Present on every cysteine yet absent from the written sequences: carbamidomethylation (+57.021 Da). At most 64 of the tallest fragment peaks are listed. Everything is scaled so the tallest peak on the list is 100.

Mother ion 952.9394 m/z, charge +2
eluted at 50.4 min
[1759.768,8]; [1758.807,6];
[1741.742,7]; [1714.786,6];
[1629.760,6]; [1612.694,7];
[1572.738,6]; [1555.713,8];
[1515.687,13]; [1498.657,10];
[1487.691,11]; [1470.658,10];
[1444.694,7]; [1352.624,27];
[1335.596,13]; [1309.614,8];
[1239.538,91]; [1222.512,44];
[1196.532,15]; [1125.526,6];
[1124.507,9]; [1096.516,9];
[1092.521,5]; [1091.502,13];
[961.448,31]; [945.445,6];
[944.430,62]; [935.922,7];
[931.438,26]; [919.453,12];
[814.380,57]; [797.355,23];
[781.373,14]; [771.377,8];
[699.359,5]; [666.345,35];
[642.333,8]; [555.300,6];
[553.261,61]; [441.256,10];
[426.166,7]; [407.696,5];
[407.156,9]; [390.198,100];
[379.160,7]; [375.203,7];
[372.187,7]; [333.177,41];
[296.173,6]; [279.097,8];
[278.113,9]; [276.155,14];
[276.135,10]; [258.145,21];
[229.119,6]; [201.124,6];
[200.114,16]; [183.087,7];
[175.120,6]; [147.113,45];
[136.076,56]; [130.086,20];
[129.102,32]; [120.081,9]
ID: [+43.0058]-RIQNSGDFYDLYGGEK (confidence 0.99)
PTMs: carbamylation on the N-terminus; Calculated monoisotopic mass: 1903.8701 Da; Precursor mass error: -3.0 ppm; Backbone bonds with an ion: 14 of 15; Source protein: Tyrosine-protein phosphatase non-receptor type 6 (PTPN6, P29350); Residues: 53-68; Order not fixed by the main ion series: I2-Q3
Fragment ions:
m/z 390.198: y4
m/z 1239.538: b10
m/z 944.430: y8
m/z 553.261: y5
m/z 814.380: b7
m/z 136.076: imm Y
m/z 147.113: y1
m/z 1222.512: b10-NH3
m/z 333.177: y3
m/z 666.345: y6
m/z 129.102: y1-H2O
m/z 961.448: b8
m/z 1352.624: b11
m/z 797.355: b7-NH3
m/z 258.145: y2-H2O
m/z 130.086: y1-NH3
m/z 200.114: b1
m/z 781.373: y7
m/z 276.155: y2
m/z 1515.687: b12
m/z 1091.502: y9
m/z 1335.596: b11-NH3
m/z 1487.691: a12
m/z 1498.657: b12-NH3
m/z 441.256: b3
m/z 1124.507: b9
m/z 120.081: imm F
m/z 278.113: YGG internal
m/z 1096.516: a9
m/z 407.156: SGDF internal
m/z 279.097: YD internal
m/z 642.333: b5
m/z 426.166: DFY internal
m/z 1612.694: b14-NH3
m/z 372.187: y4-H2O
m/z 1741.742: b15-NH3
m/z 555.300: b4
m/z 201.124: DL-CO internal
m/z 229.119: DL internal
m/z 296.173: b2-NH3
m/z 699.359: b6

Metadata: Taxon: Homo sapiens. Sample conditions: clinical group: histologically normal; time: adult; material: monocytes; extract: basic reversed-phase peptide fractionation; method: basic reversed-phase fractionation, LTQ Orbitrap Elite; fraction: 16. The fragments were produced by HCD.